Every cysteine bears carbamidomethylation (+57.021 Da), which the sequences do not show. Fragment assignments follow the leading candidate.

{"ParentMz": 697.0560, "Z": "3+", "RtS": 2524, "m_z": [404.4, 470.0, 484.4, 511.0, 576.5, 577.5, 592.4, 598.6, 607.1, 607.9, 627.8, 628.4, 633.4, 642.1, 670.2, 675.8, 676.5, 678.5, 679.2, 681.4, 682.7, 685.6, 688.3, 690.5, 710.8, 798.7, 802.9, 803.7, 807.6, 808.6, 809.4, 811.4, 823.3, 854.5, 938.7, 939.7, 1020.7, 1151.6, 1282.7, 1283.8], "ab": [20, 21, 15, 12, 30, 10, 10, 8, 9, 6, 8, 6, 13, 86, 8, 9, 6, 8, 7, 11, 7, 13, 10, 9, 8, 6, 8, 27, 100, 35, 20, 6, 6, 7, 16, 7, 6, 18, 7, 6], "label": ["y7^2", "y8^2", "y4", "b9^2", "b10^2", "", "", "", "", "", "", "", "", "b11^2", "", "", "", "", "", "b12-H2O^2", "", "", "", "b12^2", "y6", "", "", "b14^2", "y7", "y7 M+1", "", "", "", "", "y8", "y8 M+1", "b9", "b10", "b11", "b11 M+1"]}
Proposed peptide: DHLLAVEELMMPILPIVR (90%)
Mods: none | Elemental formula: C95H161N23O25S2 | Calculated mass: 2088.1475 Da | Precursor mass error: -0.7 ppm | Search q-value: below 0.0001 | Measured neutral mass: 2088.146 Da | Order not shown by the fragments: D1-L9, P15-R18

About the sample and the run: The sample analysed here came from Eubacterium limosum. Protease for the digest: trypsin. Analysis was carried out on Orbitrap Fusion. Low-resolution MS/MS; allow 0.5 m/z on fragment masses.